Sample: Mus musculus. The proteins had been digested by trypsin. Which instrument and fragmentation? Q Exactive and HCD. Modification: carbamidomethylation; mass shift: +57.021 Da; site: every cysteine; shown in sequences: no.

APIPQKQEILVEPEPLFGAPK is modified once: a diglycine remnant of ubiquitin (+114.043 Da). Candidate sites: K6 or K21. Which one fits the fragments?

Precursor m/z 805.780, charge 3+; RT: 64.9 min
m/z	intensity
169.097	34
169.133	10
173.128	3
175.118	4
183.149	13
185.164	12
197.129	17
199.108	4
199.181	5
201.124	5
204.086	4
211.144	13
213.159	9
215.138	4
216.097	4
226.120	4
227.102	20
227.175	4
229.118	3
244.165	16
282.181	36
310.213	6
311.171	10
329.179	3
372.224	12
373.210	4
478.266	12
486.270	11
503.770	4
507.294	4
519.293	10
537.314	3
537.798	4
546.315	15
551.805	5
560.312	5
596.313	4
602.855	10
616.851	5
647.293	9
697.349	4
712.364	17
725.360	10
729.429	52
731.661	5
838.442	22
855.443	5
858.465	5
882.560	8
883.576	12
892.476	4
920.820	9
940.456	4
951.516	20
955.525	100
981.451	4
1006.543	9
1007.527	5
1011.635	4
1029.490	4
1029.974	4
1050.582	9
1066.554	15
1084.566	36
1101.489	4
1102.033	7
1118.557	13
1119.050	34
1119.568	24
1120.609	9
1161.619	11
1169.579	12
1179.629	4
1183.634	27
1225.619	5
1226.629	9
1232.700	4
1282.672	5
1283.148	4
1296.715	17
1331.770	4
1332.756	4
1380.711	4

Evidence: y7 at 729.429, y9 at 955.525 and y10 at 1084.566. Fits K6. Does not fit K21. APIPQK[GG]QEILVEPEPLFGAPK, modified at K6.

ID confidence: 99%
Peaks accounted for: 169.097 is b2 | 183.149 is internal PI-CO | 185.164 is internal LV-CO | 199.108 is internal EP-CO | 199.181 is internal IL-CO | 201.124 is internal VE-CO | 211.144 is internal PI | 213.159 is internal LV | 226.120 is internal PQ | 227.102 is internal EP | 227.175 is internal IL | 229.118 is internal VE | 244.165 is y2 | 282.181 is b3 | 372.224 is y4 | 478.266 is y9++ | 486.270 is internal PLFGA | 503.770 is b8++ | 507.294 is b5 | 519.293 is y5 | 560.312 is b9++ | 596.313 is internal PQK[GG]Q | 616.851 is b10++ | 725.360 is internal PQK[GG]QE | 729.429 is y7 | 838.442 is internal PQK[GG]QEI | 858.465 is y8 | 892.476 is b15++ | 955.525 is y9 | 1066.554 is y10-H2O | 1084.566 is y10 | 1183.634 is y11 | 1232.700 is b10 | 1296.715 is y12 | 1331.770 is b11